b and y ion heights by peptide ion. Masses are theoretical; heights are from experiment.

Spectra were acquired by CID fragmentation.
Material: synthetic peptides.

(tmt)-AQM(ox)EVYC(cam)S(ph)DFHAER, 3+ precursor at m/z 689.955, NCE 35
(804.412 999) "b5"
(705.344 719) "b4"
(632.726 420) "y9++"
(967.476 320) "b6"
(947.373 310) "b13++"
(375.199 280) "y3"
(659.326 270) "y5"
(512.258 260) "y4"
(847.333 260) "b11++"
(429.266 190) "b2"
(576.301 170) "b3"
(330.167 140) "y5++"
(882.852 140) "b12++"
(387.680 120) "y6++"
(941.351 120) "y7"
(256.632 100) "y4++"
(774.353 100) "y6"
(1264.445 100) "y9"
(551.195 90) "y8++"
(304.162 80) "y2"
(1101.382 80) "y8"
(301.207 70) "b1"
(471.179 50) "y7++"
(884.329 50) "y13++"
(682.260 40) "y10++"
(1127.506 40) "b7"
(820.299 30) "y12++"
(746.782 20) "y11++"
(1409.532 20) "b9"
(1556.600 20) "b10"

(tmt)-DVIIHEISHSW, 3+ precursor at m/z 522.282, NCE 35
(516.220 999) "y4"
(468.771 621) "b6++"
(670.434 592) "b4"
(404.250 524) "b5++"
(448.206 417) "y7++"
(637.359 398) "b9++"
(292.129 291) "y2"
(557.350 291) "b3"
(680.875 281) "b10++"
(568.829 223) "b8++"
(758.347 213) "y6"
(629.304 184) "y5"
(610.825 136) "y10++"
(205.097 126) "y1"
(444.266 97) "b2"
(504.749 87) "y8++"
(345.197 78) "b1"
(525.313 68) "b7++"
(895.406 68) "y7"
(429.188 49) "y3"
(1049.619 39) "b7"
(807.493 19) "b5"
(936.535 19) "b6"
(1136.651 19) "b8"

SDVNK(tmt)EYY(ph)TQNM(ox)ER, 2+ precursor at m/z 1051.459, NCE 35
(950.429 999) "y12++"
(902.478 260) "b6"
(900.895 200) "y11++"
(1007.943 120) "y13++"
(1200.439 120) "y8"
(773.435 110) "b5"
(1308.571 90) "b8"
(843.873 80) "y10++"
(1037.376 80) "y7"
(1065.541 80) "b7"
(794.346 70) "y6"
(964.403 60) "b13++"
(1537.677 50) "b10"
(1927.798 50) "b13"
(565.240 30) "y4"
(826.364 30) "b11++"
(1409.619 30) "b9"
(1651.720 30) "b11"
(451.197 20) "y3"
(693.298 20) "y5"
(416.178 10) "b4"
(654.789 10) "b8++"
(1329.482 10) "y9"

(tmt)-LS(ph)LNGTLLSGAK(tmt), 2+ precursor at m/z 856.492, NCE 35
(376.276 999) "y1"
(591.366 689) "y4"
(1202.731 589) "y10"
(704.450 569) "y5"
(1089.646 559) "y9"
(975.604 549) "y8"
(817.534 509) "y6"
(504.334 360) "y3"
(794.401 350) "b5"
(737.380 330) "b4"
(343.254 290) "b1"
(685.368 280) "y11++"
(1369.729 260) "y11"
(1336.708 250) "b11"
(1121.617 240) "b8"
(918.582 230) "y7"
(447.313 130) "y2"
(510.253 100) "b2"
(1008.533 70) "b7"
(545.327 60) "y9++"
(623.337 60) "b3"
(1208.649 50) "b9"
(601.869 40) "y10++"
(895.449 40) "b6"
(1265.670 40) "b10"
(488.305 30) "y8++"
(459.795 20) "y7++"